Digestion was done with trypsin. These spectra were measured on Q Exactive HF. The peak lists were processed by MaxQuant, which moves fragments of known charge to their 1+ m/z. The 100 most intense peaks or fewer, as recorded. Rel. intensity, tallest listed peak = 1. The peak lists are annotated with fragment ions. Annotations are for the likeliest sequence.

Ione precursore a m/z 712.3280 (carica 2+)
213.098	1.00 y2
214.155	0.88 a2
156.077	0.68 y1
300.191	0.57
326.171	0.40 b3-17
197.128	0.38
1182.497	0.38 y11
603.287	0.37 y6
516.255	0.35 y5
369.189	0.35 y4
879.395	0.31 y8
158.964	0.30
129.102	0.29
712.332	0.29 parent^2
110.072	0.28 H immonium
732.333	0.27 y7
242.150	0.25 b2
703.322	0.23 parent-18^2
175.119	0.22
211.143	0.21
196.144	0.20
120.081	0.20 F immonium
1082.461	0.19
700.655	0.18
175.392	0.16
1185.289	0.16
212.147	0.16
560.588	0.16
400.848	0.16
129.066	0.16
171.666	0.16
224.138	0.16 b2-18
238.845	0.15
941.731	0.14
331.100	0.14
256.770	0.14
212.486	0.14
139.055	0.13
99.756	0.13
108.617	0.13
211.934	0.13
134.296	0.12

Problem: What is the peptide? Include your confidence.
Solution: QLTSDFESFGVGH (near certain, 99%)

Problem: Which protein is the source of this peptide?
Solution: YNCE-like beta-propeller domain-containing protein (NCAV_0415, A0A2K5APS5), residues 41 to 53.

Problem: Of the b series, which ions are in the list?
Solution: b2.